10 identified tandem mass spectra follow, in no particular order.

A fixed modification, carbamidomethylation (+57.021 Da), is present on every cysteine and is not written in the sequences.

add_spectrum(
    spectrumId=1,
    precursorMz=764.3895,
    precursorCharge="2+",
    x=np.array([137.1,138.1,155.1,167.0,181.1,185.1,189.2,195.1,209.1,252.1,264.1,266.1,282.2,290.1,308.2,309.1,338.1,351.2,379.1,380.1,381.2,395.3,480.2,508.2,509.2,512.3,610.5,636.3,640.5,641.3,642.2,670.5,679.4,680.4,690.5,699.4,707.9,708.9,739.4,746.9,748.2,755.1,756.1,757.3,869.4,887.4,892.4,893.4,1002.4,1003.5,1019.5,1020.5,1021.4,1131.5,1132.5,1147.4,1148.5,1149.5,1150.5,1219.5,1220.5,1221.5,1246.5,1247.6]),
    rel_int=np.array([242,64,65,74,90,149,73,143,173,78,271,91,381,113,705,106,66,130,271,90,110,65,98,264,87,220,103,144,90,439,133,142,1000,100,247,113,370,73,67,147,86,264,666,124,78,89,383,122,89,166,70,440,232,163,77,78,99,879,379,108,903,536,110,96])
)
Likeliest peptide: LGHAEQK(+8)DEMVPR(+10)
Conf.: confident, 99%
Runners-up: none in contention
Marked peaks: y11^2 (679.4) | y10 (1220.5) | y9 (1149.5) | b3 (308.2) | y10 iso1 (1221.5) | y8 (1020.5) | y5 (641.3) | y7 (892.4) | y2 (282.2) | y9 iso1 (1150.5) | y12^2 (707.9) | y2-18 (264.1) | b4 (379.1) | b5 (508.2) | precursor-18^2 (755.1) | y8 iso1 (1021.4) | y4 (512.3) | y8-17 (1003.5) | y9-18 (1131.5) | y1 (185.1) | b6 (636.3) | y11-18^2 (670.5) | y5 iso1 (642.2) | a4 (351.2) | y7 iso1 (893.4) | b3-18 (290.1) | y3 (381.2) | b11 (1246.5) | a5 (480.2) | b11 iso1 (1247.6) | b4 iso1 (380.1) | b8 (887.4) | b5 iso1 (509.2) | b10 (1147.4) | b8-18 (869.4) | y1-18 (167.0) | y6-17 (739.4)

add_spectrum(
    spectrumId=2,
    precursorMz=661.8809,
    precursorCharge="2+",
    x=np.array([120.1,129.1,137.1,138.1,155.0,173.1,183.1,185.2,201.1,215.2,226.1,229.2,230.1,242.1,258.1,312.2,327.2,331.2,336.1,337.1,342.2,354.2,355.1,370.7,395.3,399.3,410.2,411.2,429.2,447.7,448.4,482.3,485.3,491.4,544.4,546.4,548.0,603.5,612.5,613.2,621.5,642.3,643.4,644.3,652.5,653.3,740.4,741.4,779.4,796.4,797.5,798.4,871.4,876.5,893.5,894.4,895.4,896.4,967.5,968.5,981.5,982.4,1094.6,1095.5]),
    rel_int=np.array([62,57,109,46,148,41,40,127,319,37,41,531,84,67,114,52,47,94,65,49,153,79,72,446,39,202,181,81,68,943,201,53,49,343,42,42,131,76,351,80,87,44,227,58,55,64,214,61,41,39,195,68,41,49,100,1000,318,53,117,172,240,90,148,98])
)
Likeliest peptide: VELSPGPPK(+8)PAGR(+10)
Conf.: confident, 99%
Runners-up: none in contention
Marked peaks: y9 (894.4) | y9^2 (447.7) | b2 (229.2) | y7^2 (370.7) | y12^2 (612.5) | y10^2 (491.4) | a2 (201.1) | y9 iso1 (895.4) | y10 (981.5) | y6 (643.4) | y7 (740.4) | y8^2 (399.3) | y8 (797.5) | y4 (410.2) | b3 (342.2) | y11 (1094.6) | y11^2 (548.0) | y1 (185.2) | y11 iso1 (1095.5) | y10 iso1 (982.4) | b4 (429.2) | y8 iso1 (798.4) | y2 (242.1) | y7 iso1 (741.4) | y6 iso1 (644.3) | y9-18 (876.5) | y5 (546.4) | y8-18 (779.4)

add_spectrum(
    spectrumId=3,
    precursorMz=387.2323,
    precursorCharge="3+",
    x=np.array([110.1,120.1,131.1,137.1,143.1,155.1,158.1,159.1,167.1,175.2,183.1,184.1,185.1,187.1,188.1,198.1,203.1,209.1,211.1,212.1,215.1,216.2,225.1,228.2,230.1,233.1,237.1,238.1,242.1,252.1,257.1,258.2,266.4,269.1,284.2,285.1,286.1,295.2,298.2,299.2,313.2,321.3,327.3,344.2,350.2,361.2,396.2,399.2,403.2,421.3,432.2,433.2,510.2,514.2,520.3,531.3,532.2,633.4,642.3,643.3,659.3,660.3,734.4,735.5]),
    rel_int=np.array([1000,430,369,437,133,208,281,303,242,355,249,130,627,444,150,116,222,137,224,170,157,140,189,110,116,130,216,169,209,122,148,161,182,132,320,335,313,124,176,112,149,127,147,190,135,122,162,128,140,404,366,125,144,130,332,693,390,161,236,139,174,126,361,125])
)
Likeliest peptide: PNTLTLVHVR(+10)
Conf.: confident, 99%
Runners-up: none in contention
Marked peaks: Imm-H (110.1) | y1 (185.1) | y3 (421.3) | y6 (734.4) | a3 (285.1) | y4 (520.3) | y2 (284.2) | y1-18 (167.1) | y5 (633.4) | b3 (313.2) | y3-18 (403.2) | y6 iso1 (735.5) | b3-18 (295.2)

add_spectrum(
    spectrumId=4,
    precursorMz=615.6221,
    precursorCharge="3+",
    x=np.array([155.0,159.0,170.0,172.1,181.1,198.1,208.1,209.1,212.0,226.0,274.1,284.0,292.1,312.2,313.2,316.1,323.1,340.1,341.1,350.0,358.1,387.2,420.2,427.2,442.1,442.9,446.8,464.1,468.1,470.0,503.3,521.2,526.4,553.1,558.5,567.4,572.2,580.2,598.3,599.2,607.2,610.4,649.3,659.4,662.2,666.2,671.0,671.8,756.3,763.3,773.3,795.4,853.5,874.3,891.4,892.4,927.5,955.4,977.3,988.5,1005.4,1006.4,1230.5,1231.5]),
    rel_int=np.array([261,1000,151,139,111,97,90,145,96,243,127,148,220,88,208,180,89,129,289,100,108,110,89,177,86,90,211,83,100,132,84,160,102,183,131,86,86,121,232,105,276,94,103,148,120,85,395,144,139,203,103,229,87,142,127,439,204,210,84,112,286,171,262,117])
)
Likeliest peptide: GNWEQPQNQNQTQHK(+8)
Conf.: confident, 99%
Runners-up: none in contention
Marked peaks: Imm-W (159.0) | y11-18^2 (671.0) | b3-17 (341.1) | y8 (1005.4) | y10 (1230.5) | y1 (155.0) | y2 (292.1) | y6 (763.3) | y8 iso1 (1006.4) | y4 (521.2) | y7-17 (874.3) | b2 (172.1) | b4-17 (470.0) | b3-18 (340.1) | y7 (891.4) | y2-18 (274.1) | y10 iso1 (1231.5) | b3 (358.1) | y5 (649.3) | y3 (420.2) | y9^2 (567.4) | y8^2 or y4-18 (503.3)

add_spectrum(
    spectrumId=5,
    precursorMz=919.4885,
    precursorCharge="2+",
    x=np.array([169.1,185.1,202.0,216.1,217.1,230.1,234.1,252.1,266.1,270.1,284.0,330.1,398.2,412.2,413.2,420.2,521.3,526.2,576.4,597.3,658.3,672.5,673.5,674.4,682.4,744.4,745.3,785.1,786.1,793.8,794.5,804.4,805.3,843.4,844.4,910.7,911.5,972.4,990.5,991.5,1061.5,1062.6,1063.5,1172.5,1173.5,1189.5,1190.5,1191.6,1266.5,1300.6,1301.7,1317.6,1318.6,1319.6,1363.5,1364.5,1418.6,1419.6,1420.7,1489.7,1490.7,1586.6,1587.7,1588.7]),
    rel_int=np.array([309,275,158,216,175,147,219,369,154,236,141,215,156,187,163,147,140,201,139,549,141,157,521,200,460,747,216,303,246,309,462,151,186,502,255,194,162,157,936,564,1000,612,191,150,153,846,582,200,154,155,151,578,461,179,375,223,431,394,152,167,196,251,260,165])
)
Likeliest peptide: K(+8)DPATQQAFVFGQNLR(+10)
Conf.: confident, 99%
Runners-up: none in contention
Marked peaks: y9 (1061.5) | y8 (990.5) | y10 (1189.5) | y6 (744.4) | y9 iso1 (1062.6) | y10 iso1 (1190.5) | y11 (1317.6) | y8 iso1 (991.5) | y5 (597.3) | y7 (843.4) | y11 iso1 (1318.6) | y12 (1418.6) | y12 iso1 (1419.6) | b2 (252.1) | y14^2 (793.8) | y1 (185.1) | y7 iso1 (844.4) | b2-18 (234.1) | y6 iso1 (745.3) | precursor-18^2 (910.7) | y3 (412.2) | y13 (1489.7) | y8-18 (972.4) | y11-17 (1300.6) | y11-17 iso1 (1301.7) | y10-17 (1172.5) | b4 (420.2) | b5 (521.3)

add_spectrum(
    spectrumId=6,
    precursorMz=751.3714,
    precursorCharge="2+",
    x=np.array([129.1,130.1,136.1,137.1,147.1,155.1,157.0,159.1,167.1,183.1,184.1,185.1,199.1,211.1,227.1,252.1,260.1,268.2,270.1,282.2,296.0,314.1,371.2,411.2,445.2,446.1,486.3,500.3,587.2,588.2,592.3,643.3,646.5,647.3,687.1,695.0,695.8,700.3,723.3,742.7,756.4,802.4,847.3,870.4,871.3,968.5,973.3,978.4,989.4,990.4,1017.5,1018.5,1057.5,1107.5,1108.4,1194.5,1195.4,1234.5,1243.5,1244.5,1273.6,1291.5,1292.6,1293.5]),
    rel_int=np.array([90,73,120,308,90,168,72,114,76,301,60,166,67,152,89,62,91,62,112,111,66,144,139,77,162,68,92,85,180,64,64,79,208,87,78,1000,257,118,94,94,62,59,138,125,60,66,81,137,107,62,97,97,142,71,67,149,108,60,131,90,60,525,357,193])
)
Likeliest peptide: IPPSEMFLSETDK(+8)
Conf.: confident, 99%
Runners-up: none in contention
Marked peaks: y12^2 (695.0) | y11 (1291.5) | y11 iso1 (1292.6) | y1-18 (137.1) | a2 (183.1) | y11^2 (646.5) | y5 (587.2) | y1 (155.1) | b2 (211.1) | y10 (1194.5) | y3 (371.2) | y7 (847.3) | y8 (978.4) | y6 (700.3) | y2 (270.1) | y10 iso1 (1195.4) | y4 (500.3) | y9 (1107.5) | y5 iso1 (588.2) | y2-18 (252.1) | y11-18 (1273.6) | b7 (802.4)

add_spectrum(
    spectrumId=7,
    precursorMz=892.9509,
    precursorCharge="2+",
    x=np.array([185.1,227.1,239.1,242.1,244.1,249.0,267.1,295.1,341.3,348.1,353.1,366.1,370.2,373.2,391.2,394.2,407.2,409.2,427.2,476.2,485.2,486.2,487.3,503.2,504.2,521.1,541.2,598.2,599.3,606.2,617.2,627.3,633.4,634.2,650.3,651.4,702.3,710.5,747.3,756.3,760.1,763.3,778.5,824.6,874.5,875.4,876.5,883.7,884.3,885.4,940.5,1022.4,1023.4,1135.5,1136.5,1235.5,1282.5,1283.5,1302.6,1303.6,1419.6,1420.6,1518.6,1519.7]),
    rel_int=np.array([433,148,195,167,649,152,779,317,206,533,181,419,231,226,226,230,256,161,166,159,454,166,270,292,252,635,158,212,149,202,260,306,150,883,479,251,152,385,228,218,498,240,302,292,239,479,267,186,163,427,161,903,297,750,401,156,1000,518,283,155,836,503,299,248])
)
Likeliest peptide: HEVHFLHEESILER(+10)
Conf.: confident, 99%
Runners-up: none in contention
Marked peaks: y10 (1282.5) | y8 (1022.4) | y11 (1419.6) | b2 (267.1) | y9 (1135.5) | b3-18 (348.1) | y10 iso1 (1283.5) | y11 iso1 (1420.6) | y12^2 (760.1) | b5 (650.3) | b4-18 (485.2) | y1 (185.1) | y7 (885.4) | b3 (366.1) | y9 iso1 (1136.5) | y11^2 (710.5) | y5 (627.3) | y12 (1518.6) | y8 iso1 (1023.4) | y13^2 (824.6) | b4 (503.2) | b5 iso1 (651.4) | y12 iso1 (1519.7) | b6 (763.3) | y6 (756.3) | a2 (239.1) | precursor-18^2 (883.7) | b4-18 iso1 (486.2) | y3 (427.2) | y3-18 (409.2) | b2-18 (249.0)

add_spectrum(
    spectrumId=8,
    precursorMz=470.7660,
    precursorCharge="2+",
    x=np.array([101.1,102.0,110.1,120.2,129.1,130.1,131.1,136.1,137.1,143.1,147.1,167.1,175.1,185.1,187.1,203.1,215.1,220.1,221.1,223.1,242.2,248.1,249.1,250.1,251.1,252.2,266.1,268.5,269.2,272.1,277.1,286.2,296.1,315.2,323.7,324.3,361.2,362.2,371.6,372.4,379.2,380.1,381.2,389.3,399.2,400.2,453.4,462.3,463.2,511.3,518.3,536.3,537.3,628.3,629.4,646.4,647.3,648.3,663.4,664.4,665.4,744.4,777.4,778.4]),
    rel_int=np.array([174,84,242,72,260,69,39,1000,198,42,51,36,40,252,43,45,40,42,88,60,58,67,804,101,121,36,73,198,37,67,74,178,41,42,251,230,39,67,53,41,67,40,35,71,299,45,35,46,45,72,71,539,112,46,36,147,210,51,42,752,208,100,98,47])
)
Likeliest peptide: YIQHLTR(+10)
Conf.: confident, 99%
Runners-up: none in contention
Marked peaks: a2 (249.1) | y5 (664.4) | y4 (536.3) | y3 (399.2) | y1 (185.1) | y5-18^2 (323.7) | Imm-H (110.1) | y5-17 (647.3) | y5 iso1 (665.4) | y2 (286.2) | y5-18 (646.4) | y4 iso1 (537.3) | y6 (777.4) | b2 (277.1) | y4-18 (518.3) | y5-17 iso1 (648.3) | y6 iso1 (778.4) | y3 iso1 (400.2) | y1-18 (167.1)

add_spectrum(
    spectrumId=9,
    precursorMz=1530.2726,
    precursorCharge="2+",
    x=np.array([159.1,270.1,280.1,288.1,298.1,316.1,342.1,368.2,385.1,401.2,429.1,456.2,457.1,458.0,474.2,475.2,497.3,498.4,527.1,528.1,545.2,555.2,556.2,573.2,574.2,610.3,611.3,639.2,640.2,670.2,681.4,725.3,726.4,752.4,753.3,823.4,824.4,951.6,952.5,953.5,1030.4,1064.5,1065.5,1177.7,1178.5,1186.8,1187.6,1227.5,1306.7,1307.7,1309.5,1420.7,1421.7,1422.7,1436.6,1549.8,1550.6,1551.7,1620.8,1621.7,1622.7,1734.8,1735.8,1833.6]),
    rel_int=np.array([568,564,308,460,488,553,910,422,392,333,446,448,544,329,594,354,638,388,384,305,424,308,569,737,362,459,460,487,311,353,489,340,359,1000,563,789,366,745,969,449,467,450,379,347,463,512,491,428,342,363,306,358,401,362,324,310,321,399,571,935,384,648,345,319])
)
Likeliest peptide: GTEWVDPEDPTVIAENELLGAAAAIEAAAK(+8)
Conf.: confident, 99%
Runners-up: none in contention
Marked peaks: y8 (752.4) | b15-18 (1621.7) | y9 (823.4) | y11 (951.6) | b5 (573.2) | y5 (497.3) | b4 (474.2) | y17 (1620.8) | b3-18 (270.1) | y8 iso1 (753.3) | y24^2 (1186.8) | y7 (681.4) | b3 (288.1) | y6 (610.3) | y12 (1064.5) | b4-18 (456.2) | b11 (1227.5) | a5 (545.2) | y4 (368.2) | b13-18 (1421.7) | b15-18 iso1 (1622.7) | y12 iso1 (1065.5) | y9 iso1 (824.4) | b13-18 iso1 (1422.7) | b5 iso1 (574.2) | y15 (1420.7) | b6-18 (670.2) | y13 (1177.7) | y14 (1306.7) | y16 iso1 (1550.6) | y16 (1549.8)

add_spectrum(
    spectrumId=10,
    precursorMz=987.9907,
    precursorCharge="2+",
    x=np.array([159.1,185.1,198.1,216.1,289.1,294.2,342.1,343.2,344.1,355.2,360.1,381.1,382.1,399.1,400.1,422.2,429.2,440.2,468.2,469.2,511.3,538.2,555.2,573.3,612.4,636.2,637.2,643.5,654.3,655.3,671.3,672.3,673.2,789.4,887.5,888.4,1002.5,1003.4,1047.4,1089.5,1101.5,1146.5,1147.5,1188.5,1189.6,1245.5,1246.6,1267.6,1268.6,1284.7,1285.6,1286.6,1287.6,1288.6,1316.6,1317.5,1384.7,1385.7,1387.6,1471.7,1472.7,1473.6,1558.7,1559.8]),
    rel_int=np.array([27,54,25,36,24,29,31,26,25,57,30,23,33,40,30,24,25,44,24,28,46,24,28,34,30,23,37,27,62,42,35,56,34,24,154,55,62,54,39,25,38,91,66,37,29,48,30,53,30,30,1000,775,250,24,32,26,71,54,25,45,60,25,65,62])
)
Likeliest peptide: GSGSQSSVPSVDQFTGVGIR(+10)
Conf.: confident, 99%
Runners-up: none in contention
Marked peaks: y12 (1285.6) | y12 iso1 (1286.6) | y8 (887.5) | y13 (1384.7) | y15 (1558.7) | y9 (1002.5) | y15 iso1 (1559.8) | y3 (355.2) | b8-18 (672.3) | y8 iso1 (888.4) | y1 (185.1) | y13 iso1 (1385.7) | y12-18 (1267.6) | y5 (511.3) | y14 (1471.7) | b5-18 (399.1) | y10 (1101.5) | b7-18 (573.3) | y6 (612.4) | y12^2 (643.5) | b4 (289.1)

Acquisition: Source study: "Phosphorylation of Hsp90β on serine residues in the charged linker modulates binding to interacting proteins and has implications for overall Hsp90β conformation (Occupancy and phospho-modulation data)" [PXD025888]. This sample is of Homo sapiens origin. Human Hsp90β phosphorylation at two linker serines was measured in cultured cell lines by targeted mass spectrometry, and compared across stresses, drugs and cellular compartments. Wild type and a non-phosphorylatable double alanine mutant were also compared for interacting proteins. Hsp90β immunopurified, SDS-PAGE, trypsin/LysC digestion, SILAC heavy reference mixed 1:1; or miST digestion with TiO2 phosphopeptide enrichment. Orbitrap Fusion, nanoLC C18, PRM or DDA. Spectrometer: Orbitrap Fusion. The fragment scans are low resolution (about ±0.5 m/z).